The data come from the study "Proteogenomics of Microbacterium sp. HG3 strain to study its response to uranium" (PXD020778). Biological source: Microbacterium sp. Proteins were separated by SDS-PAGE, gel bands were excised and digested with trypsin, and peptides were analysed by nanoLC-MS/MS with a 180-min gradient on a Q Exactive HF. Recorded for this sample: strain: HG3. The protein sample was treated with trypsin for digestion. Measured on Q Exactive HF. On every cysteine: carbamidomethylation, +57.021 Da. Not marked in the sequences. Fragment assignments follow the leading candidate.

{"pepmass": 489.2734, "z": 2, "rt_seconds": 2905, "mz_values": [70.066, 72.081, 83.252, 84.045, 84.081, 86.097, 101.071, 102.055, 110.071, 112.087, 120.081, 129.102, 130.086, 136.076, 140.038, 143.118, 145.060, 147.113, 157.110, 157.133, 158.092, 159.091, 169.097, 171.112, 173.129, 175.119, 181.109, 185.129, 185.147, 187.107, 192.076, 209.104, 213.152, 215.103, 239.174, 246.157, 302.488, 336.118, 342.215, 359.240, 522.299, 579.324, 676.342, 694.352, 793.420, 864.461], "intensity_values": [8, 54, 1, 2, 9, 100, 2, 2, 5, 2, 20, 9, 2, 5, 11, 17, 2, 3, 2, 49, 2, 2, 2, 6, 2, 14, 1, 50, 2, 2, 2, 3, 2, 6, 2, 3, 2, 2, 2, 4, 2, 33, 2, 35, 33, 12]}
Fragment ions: 72.081 is imm V, 86.097 is imm L/I, 112.087 is imm R-NH3, 136.076 is imm Y, 143.118 is internal AV-CO, 157.110 is y1-H2O, 157.133 is a2, 158.092 is y1-NH3, 171.112 is internal AV, 175.119 is y1, 185.129 is b2, 187.107 is internal VD-CO, 215.103 is internal VD, 246.157 is y2, 336.118 is internal DGY, 342.215 is y3-NH3, 359.240 is y3, 522.299 is y4, 579.324 is y5, 676.342 is y6-H2O, 694.352 is y6, 793.420 is y7, 864.461 is y8
Interpretation: LAVDGYLAR
Match confidence: 0.75
Next best: IAVDGYLAR - 0.25
Neutral mass: 976.532 Da